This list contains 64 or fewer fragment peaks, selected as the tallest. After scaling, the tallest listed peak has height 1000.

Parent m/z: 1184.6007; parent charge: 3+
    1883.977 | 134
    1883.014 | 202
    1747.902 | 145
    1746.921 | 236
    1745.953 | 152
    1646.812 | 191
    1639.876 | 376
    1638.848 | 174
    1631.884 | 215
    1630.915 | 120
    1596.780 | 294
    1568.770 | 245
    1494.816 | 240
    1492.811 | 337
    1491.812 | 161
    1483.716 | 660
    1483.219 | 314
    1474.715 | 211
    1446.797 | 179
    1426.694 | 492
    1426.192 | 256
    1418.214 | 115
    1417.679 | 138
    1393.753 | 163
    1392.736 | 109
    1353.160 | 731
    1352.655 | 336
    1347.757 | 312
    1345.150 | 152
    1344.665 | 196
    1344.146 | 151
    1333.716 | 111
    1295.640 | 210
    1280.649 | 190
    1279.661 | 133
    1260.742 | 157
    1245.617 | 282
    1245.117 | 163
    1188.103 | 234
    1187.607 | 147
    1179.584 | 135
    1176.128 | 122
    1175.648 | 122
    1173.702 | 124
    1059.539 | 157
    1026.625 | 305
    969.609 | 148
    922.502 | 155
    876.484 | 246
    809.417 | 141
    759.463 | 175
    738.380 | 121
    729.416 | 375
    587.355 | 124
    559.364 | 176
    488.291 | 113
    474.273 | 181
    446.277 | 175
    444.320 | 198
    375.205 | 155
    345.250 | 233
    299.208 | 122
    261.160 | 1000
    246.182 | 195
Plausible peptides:
1. LFVGGLNFNTDEQALE(cam)DHFSSFGPISEVVVVK [outside chance, 30%]
2. LFVGGLNFNTDE(cam)QALEDHFSSFGPISEVVVVK [outside chance, 30%]
These differ only in where the modification sits.
Fragment assignments for the first candidate: y2 = 246.18, b2 = 261.16, y3 = 345.25, LNF internal = 375.21, y4 = 444.32, a5 = 446.28, b5 = 474.27, a6 = 559.36, b6 = 587.36, y7 = 759.46, y9 = 969.61, y10 = 1026.63, y11 = 1173.70, y21++ = 1187.61, y21++ iso1 = 1188.10, y22++ = 1245.12, y22++ iso1 = 1245.62, y23++ = 1295.64, y24-NH3++ = 1344.15, y13 = 1347.76, y24++ = 1352.66, y24++ iso1 = 1353.16, b13-H2O = 1417.68, y25++ = 1426.19, y25++ iso1 = 1426.69, y26-NH3++ = 1474.72, y26++ = 1483.22, y26++ iso1 = 1483.72, y14 = 1494.82, y29++ = 1596.78, y15 = 1631.88, y16 = 1746.92

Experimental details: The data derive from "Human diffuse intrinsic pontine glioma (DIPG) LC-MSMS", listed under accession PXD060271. Sample from Homo sapiens. The proteins were cleaved with trypsin. Instrument: Q Exactive HF (fragmentation by HCD).